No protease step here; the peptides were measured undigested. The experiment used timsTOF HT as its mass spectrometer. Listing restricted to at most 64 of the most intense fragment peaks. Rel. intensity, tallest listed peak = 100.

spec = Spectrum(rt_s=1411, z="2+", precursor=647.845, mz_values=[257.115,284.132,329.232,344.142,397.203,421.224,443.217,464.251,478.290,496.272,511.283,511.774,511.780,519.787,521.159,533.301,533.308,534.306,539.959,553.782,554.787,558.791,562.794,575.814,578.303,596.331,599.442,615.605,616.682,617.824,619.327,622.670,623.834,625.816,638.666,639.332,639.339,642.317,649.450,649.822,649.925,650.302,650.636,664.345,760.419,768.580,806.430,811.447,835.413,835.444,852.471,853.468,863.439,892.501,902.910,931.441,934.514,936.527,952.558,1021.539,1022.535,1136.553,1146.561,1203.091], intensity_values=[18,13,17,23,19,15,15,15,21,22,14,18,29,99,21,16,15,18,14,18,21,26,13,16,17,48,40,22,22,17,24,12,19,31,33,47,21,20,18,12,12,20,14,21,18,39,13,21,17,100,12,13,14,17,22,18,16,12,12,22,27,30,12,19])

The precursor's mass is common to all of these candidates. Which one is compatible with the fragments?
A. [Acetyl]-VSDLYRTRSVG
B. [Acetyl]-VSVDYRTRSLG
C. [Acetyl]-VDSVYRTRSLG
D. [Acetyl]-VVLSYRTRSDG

C: [Acetyl]-VDSVYRTRSLG. Matched ions (b and y): 1 for A, 5 for B, 8 for C and 0 for D.

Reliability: very high
Annotated peaks: 533.301 is y5; 852.471 is y7; 519.787 is y9++; 257.115 is b2; 344.142 is b3; 443.217 is b4; 863.439 is b7; 553.782 is b9++; 835.444 is y7-NH3; 934.514 is y8-NH3; 1021.539 is y9-NH3; 511.283 is y9-NH3++; 1136.553 is y10-NH3; 639.332 is parent-NH3++; 853.468 is y7 iso1; 1022.535 is y9-NH3 iso1